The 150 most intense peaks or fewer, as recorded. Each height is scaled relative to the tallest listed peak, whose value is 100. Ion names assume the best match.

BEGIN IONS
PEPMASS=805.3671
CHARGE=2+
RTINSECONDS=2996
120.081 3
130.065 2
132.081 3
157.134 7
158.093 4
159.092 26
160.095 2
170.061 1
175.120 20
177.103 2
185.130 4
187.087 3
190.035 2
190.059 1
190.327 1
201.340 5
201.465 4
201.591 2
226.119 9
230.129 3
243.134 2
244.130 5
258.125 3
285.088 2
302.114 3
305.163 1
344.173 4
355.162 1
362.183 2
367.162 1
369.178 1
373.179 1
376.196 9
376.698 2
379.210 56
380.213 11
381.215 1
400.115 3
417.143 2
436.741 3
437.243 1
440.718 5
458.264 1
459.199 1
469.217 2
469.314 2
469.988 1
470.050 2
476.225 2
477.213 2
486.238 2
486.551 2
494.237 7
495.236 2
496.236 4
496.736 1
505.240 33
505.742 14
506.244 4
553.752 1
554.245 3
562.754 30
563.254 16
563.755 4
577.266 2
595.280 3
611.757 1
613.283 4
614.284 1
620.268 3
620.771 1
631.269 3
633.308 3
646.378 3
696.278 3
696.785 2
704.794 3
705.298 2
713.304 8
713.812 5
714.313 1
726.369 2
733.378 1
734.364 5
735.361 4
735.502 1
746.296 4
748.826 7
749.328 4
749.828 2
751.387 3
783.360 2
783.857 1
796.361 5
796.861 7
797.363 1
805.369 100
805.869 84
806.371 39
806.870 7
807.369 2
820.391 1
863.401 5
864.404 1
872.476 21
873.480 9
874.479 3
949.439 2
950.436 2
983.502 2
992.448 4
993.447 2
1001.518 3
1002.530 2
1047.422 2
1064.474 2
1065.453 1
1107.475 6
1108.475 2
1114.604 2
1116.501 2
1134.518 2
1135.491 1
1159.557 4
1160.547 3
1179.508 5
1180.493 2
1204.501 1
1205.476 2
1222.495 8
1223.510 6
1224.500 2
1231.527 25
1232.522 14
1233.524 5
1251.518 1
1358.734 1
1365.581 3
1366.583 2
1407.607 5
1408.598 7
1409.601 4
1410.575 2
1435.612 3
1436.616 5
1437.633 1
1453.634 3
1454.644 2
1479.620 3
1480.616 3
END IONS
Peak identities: 175.120 y_1; 379.210 y_3; 494.237 y_4; 751.387 y_6; 376.196 y_6++; 440.718 y_7++; 505.240 y_8++; 562.754 y_9++; 620.268 y_10++; 713.304 y_11++; 748.826 y_12++; 185.130 b_2; 486.238 b_4; 1116.501 b_9; 1231.527 b_10; 1435.612 b_12; 158.093 y_1-NH3; 305.163 y_2-NH3; 362.183 y_3-NH3; 476.225 y_4-H2O; 477.213 y_4-NH3; 633.308 y_5-NH3; 733.378 y_6-H2O; 734.364 y_6-NH3; 863.401 y_7-NH3; 992.448 y_8-NH3; 496.236 y_8-H2O++; 1107.475 y_9-NH3; 553.752 y_9-H2O++; 554.245 y_9-NH3++; 1222.495 y_10-NH3; 611.757 y_10-NH3++; 1407.607 y_11-H2O; 704.794 y_11-NH3++; 1479.620 y_12-NH3; 157.134 a_2; 796.361 prec-H2O++; 796.861 prec-NH3++; 805.369 prec++; 230.129 int AW-CO; 258.125 int AW; 302.114 int WD; 417.143 int WDD; 120.081 immonium F; 159.092 immonium W; 160.095 immonium W iso1; 376.698 y_6++ iso1; 380.213 y_3 iso1; 381.215 y_3 iso2; 495.236 y_4 iso1; 496.736 y_8-H2O++ iso1; 505.742 y_8++ iso1; 506.244 y_8++ iso2; 563.254 y_9++ iso1; 563.755 y_9++ iso2; 620.771 y_10++ iso1; 705.298 y_11-NH3++ iso1; 713.812 y_11++ iso1; 714.313 y_11++ iso2; 735.361 y_6-NH3 iso1; 749.328 y_12++ iso1; 749.828 y_12++ iso2; 797.363 prec-NH3++ iso1; 805.869 prec++ iso1; 806.371 prec++ iso2; 806.870 prec++ iso3; 864.404 y_7-NH3 iso1; 993.447 y_8-NH3 iso1; 1108.475 y_9-NH3 iso1; 1223.510 y_10-NH3 iso1; 1232.522 b_10 iso1; 1233.524 b_10 iso2; 1408.598 y_11-H2O iso1; 1409.601 y_11-H2O iso2; 1436.616 b_12 iso1; 1480.616 y_12-NH3 iso1
Ranking:
1. IAWDDEETRDGFR (prob. 99%)
Calculated mass: 1608.7168 Da
Cleavages seen: 10 of 12
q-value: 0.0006
Organism: Homo sapiens

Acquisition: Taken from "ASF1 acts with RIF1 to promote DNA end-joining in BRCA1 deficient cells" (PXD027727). Biological source: Homo sapiens. Experimental condition: strain: HEK293T; material: cells; genotype: SFB tag knock-in at endogenous RIF1 N-terminus; treatment: bait: SFB-RIF1; extract: soluble fraction, tandem affinity purification. The peptides result from digestion with trypsin. Recorded with HCD fragmentation (instrument: Q Exactive HF).